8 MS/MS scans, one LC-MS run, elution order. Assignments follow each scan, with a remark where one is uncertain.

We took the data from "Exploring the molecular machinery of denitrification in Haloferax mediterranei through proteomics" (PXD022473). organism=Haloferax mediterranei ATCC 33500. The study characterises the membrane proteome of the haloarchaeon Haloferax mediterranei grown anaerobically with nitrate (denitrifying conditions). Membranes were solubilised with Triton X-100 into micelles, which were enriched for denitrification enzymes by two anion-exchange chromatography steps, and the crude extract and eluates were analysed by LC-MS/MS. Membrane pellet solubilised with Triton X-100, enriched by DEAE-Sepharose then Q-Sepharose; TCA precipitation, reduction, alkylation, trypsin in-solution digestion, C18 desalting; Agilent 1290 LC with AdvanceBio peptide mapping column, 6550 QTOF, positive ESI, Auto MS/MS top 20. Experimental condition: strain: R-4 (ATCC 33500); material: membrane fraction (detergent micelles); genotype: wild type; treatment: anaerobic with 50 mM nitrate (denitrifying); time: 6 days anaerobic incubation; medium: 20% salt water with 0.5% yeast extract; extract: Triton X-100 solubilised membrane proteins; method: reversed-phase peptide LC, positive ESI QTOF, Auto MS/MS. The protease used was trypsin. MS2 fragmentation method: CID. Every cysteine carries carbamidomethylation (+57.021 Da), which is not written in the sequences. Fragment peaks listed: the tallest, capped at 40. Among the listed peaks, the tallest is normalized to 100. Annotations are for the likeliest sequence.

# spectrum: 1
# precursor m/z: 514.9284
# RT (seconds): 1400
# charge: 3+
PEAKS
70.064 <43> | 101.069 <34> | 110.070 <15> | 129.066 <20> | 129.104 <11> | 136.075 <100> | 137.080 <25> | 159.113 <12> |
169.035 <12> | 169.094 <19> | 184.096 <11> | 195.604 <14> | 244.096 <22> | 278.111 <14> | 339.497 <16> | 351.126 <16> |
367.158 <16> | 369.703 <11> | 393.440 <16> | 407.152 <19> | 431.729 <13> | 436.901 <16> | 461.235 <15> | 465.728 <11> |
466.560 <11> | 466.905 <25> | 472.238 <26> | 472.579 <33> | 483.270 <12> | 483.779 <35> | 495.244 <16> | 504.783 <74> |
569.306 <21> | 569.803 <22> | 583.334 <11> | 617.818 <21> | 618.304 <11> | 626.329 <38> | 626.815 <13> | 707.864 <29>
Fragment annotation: imm. Y at 136.075 | y9 2+ at 504.783 | imm. P at 70.064 | y11 2+ at 626.329 | a2 at 101.069 | y12 2+ at 707.864 | imm. Y 13C at 137.080 | y10 2+ 13C at 569.803 | NE internal at 244.096 | y10 2+ at 569.306 | y11-NH3 2+ at 617.818 | b2 at 129.066 | imm. H at 110.070 | y4 at 583.334
Peptide matches:
1) GAYNEPASVAHKQK[Carbamyl] [30%]
2) GAYNEPASVAHK[Carbamyl]QK [10%]
3) other [60%]
The doubt is over which residue is modified.

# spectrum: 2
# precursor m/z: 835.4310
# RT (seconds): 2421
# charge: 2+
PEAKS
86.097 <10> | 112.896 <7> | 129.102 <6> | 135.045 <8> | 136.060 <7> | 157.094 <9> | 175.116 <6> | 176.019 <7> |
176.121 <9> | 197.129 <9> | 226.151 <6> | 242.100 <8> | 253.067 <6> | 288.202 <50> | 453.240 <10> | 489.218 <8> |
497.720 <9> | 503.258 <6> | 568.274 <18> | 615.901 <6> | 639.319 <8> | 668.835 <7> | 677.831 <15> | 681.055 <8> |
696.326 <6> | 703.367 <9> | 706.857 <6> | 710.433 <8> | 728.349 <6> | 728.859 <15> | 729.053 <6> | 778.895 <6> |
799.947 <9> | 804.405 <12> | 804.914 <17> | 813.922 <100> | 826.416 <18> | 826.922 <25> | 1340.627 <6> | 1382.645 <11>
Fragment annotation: y2 at 288.202 | prec-NH3 2+ at 826.922 | prec-H2O 2+ at 826.416 | b5 at 568.274 | y12 2+ at 677.831 | y6 at 804.405 | b13 at 1382.645 | b4 at 453.240 | imm. L/I at 86.097 | b2-H2O at 197.129 | y5 at 703.367 | b6 at 639.319 | y12-H2O 2+ at 668.835 | y14 2+ at 778.895 | y13 2+ at 728.349 | b7 at 696.326 | y1 at 175.116
Peptide matches:
1) LTTHDAGGITEK[Carbamyl]DLR [90%]
Modified residues: carbamylation on K12
Formula: C69H116N22O26
Bond coverage: 11 of 14

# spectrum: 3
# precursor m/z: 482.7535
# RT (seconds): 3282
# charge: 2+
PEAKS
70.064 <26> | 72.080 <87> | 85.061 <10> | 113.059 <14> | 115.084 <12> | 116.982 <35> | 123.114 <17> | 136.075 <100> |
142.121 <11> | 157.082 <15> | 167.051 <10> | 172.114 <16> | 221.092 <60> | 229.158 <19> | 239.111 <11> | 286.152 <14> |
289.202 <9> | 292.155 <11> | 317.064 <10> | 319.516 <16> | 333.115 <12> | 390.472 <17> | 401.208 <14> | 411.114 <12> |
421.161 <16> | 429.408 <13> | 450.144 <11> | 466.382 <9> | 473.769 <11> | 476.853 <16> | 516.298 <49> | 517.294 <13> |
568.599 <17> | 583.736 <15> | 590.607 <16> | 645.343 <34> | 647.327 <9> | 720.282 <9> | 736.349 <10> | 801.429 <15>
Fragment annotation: imm. Y at 136.075 | imm. V at 72.080 | b2 at 221.092 | y4 at 516.298 | y5 at 645.343 | imm. P at 70.064 | y2 at 229.158 | y7 at 801.429 | b6 at 736.349
Peptide matches:
1) YGVEMRPL [98%]
Modified residues: none
Formula: C43H69N11O12S
Bond coverage: 5 of 7

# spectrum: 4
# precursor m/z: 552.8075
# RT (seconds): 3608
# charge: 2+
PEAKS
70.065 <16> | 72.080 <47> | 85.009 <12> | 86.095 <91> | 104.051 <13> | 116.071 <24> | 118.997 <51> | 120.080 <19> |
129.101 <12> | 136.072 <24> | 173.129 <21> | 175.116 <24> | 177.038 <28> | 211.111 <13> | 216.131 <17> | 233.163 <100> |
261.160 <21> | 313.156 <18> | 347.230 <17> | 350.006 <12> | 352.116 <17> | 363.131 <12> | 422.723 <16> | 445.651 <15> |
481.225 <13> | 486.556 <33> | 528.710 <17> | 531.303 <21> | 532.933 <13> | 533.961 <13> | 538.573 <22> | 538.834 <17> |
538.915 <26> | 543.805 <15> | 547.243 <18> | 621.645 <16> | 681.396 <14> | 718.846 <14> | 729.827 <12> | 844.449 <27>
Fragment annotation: a2 at 233.163 | imm. L/I at 86.095 | y6 at 844.449 | b2 at 261.160 | imm. F at 120.080 | y2-H2O at 216.131 | y3 at 347.230 | prec-H2O 2+ at 543.805 | y5 at 681.396 | y1-H2O at 129.101
Peptide matches:
1) LFYK[Carbamyl]YLSK [25%]
2) other [75%]

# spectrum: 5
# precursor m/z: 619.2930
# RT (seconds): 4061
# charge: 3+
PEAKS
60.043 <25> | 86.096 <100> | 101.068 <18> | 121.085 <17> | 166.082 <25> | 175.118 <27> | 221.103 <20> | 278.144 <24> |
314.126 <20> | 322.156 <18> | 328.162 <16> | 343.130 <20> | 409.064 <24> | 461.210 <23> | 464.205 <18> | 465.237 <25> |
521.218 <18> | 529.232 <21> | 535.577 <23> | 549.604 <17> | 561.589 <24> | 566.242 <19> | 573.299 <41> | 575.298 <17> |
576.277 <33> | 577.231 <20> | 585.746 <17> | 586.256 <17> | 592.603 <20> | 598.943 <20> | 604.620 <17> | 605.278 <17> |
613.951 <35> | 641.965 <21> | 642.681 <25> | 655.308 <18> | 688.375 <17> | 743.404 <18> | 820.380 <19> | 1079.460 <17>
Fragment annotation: imm. L/I at 86.096 | b5 at 573.299 | b9 2+ at 465.237 | b5-H2O 2+ at 278.144 | b11 2+ at 605.278
Peptide matches:
1) SRESIIAGDIEVPTTTE and a calcium ion in place of two protons (+37.947 Da), position not fixed by the fragments [25%]
2) other [75%]

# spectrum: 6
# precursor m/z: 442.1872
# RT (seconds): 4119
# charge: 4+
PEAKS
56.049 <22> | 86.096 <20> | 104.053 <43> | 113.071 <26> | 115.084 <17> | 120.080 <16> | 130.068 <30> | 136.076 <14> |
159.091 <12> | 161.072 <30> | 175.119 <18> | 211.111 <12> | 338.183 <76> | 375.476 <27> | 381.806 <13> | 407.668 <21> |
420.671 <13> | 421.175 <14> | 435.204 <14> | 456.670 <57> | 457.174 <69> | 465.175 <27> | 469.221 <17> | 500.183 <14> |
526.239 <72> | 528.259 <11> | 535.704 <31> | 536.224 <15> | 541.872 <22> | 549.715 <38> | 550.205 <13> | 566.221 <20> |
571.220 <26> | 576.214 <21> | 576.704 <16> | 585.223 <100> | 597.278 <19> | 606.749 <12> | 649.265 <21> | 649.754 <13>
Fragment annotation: b10 2+ at 585.223 | y2 at 338.183 | y4 at 526.239 | b8 2+ at 456.670 | imm. M at 104.053 | b9 2+ at 549.715 | b10-H2O 2+ at 576.214 | b12 2+ at 649.265 | y5 at 597.278 | y1 at 175.119 | y3 at 469.221 | b10-NH3 2+ at 576.704 | imm. F at 120.080 | imm. Y at 136.076 | imm. W at 159.091
Peptide matches:
1) AAFFHQGDWAAGMYR plus a calcium ion in place of two protons (+37.947 Da), site not determined [90%]

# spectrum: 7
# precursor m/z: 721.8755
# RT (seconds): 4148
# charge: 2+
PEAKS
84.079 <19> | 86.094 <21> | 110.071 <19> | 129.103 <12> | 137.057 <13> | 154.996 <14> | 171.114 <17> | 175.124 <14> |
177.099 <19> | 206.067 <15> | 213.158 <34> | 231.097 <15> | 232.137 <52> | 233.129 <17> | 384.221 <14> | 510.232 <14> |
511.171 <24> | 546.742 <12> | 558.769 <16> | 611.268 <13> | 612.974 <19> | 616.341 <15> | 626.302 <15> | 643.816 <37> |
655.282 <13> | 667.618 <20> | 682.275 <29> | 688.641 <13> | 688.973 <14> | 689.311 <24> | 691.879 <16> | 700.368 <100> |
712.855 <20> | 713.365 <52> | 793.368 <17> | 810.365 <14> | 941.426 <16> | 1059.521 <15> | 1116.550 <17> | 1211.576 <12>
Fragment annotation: prec-NH3 2+ at 713.365 | y2 at 232.137 | y12 2+ at 643.816 | imm. L/I at 86.094 | prec-H2O 2+ at 712.855 | imm. H at 110.071 | y10 at 1116.550 | y10 2+ at 558.769 | y9 at 1059.521 | y4 at 510.232 | b4 at 384.221 | y5 at 611.268 | b11 at 1211.576 | a1 at 129.103
Peptide matches:
1) [Carbamyl]-LGLGPLHTTYDGR [85%]
2) other [15%]
Modified residues: carbamylation on the N-terminus
Formula: C63H99N19O20
Bond coverage: 6 of 12

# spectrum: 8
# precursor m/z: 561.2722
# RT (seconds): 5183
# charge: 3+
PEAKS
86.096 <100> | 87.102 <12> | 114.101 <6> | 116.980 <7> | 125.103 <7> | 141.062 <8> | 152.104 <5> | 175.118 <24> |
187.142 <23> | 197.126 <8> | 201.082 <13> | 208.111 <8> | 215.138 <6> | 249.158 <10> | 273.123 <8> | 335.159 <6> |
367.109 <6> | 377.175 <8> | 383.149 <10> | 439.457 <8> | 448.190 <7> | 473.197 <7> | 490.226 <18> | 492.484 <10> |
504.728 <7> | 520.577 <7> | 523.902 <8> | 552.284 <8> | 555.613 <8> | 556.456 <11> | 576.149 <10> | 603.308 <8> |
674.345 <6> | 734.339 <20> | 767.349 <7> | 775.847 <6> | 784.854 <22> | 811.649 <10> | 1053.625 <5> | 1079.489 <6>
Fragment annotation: imm. L/I at 86.096 | y1 at 175.118 | a2 at 187.142 | y14 2+ at 784.854 | y13 2+ at 734.339 | y4 at 490.226 | y5 at 603.308 | y2-NH3 at 273.123 | b2-H2O at 197.126 | y4-NH3 at 473.197 | y6 at 674.345 | b10 at 1079.489 | y14-H2O 2+ at 775.847 | b2 at 215.138
Peptide matches:
1) LTAEVEVVEALAEDR plus a calcium ion in place of two protons (+37.947 Da), site not determined [40%]
2) other [60%]